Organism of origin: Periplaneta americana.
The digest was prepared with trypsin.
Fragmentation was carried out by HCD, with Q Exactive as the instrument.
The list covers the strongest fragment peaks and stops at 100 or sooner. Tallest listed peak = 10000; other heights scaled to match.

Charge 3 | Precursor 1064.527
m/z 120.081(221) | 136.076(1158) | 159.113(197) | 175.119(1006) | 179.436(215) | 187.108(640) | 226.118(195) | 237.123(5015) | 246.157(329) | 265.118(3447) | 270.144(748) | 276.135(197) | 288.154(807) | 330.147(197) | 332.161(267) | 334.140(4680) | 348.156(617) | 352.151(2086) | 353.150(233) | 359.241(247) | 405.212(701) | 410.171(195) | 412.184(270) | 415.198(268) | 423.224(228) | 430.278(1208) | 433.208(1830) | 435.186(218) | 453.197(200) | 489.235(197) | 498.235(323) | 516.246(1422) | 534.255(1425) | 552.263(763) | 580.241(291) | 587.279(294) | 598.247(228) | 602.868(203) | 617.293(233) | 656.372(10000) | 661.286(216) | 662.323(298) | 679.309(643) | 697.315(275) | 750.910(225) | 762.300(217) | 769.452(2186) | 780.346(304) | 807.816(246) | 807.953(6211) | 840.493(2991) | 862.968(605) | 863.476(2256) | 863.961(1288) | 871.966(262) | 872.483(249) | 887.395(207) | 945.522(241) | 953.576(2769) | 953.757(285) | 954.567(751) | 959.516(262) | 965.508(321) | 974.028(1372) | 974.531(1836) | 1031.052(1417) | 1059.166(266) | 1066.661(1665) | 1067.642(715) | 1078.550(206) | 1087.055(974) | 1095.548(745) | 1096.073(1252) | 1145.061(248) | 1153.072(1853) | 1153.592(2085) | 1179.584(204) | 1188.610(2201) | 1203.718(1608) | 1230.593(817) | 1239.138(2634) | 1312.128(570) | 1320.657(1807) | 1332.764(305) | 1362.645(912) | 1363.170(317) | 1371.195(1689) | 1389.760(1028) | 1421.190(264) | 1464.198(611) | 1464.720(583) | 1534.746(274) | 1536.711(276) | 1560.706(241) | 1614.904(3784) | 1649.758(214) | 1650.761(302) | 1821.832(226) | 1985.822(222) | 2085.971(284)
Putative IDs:
1. TYSVTYTADENGFQPQGEHLLAIPEAIAR (0.99)
Modifications: none
Molecular formula: C142H215N37O47
Intensity explained: 79%
Bond coverage: 23 of 28
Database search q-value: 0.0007
Protein match: Uncharacterized protein (ANN_00970, A0ABQ8TUQ5)
Taxon: Periplaneta americana
Observed mass: 3190.559 Da
Peak annotations:
* 120.08 = immonium F
* 136.08 = immonium Y
* 159.11 = internal-SV-CO
* 175.12 = y1
* 187.11 = internal-SV
* 226.12 = internal-QP
* 237.12 = a2
* 246.16 = y2
* 265.12 = b2
* 270.14 = internal-SVT-H2O
* 276.14 = internal-FQ
* 288.15 = internal-SVT
* 334.14 = b3-H2O
* 352.15 = b3
* 359.24 = y3
* 412.18 = internal-PQGE
* 430.28 = y4
* 433.21 = b4-H2O
* 534.26 = b5-H2O
* 552.26 = b5
* 656.37 = y6
* 662.32 = internal-PQGEHL
* 697.32 = b6-H2O
* 750.91 = y14-NH3++
* 769.45 = y7
* 807.95 = y15++
* 840.49 = y8
* 862.97 = y16-H2O++
* 863.48 = y16-NH3++
* 871.97 = y16++
* 945.52 = y17++
* 953.58 = y9
* 965.51 = y18-NH3++
* 974.03 = y18++
* 974.53 = y18++ iso1
* 1031.05 = y19++
* 1066.66 = y10
* 1087.06 = y20-NH3++
* 1153.07 = y21++
* 1179.58 = y22-H2O++
* 1188.61 = y22++
* 1203.72 = y11
* 1230.59 = y23-NH3++
* 1239.14 = y23++
* 1312.13 = y24-NH3++
* 1320.66 = y24++
* 1332.76 = y12
* 1362.65 = y25-NH3++
* 1371.20 = y25++
* 1464.72 = b27-H2O++
* 1614.90 = y15